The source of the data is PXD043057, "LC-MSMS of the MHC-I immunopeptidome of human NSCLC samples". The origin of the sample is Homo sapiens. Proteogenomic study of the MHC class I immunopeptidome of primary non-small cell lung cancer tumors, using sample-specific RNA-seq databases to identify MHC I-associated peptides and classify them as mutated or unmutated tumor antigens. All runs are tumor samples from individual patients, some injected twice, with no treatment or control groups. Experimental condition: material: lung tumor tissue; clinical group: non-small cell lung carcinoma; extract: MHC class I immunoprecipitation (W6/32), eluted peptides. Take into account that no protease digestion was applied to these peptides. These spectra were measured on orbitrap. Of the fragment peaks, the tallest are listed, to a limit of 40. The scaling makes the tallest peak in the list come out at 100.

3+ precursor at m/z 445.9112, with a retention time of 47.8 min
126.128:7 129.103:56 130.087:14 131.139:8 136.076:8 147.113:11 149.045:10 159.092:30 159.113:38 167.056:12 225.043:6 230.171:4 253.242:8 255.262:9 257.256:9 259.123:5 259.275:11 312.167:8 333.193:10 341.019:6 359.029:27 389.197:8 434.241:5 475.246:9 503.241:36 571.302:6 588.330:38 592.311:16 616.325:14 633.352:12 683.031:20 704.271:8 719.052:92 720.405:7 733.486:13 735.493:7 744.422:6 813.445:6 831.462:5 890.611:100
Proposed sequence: RTMNIKSATWK
Confidence: 99%
Chemical formula: C58H98N18O16S
Error: -0.8 ppm
Protein match: Hypoxia-inducible factor 1-alpha (HIF1A, Q16665)
Location: 180-190
Annotated peaks: y1-H2O 129.103, y1-NH3 130.087, y1 147.113, imm. W 159.092, y2 333.193, b3 389.197, y3 434.241, a4 475.246, b4 503.241, a5 588.330, y5 592.311, b5 616.325, y6 720.405, b6 744.422, b7-H2O 813.445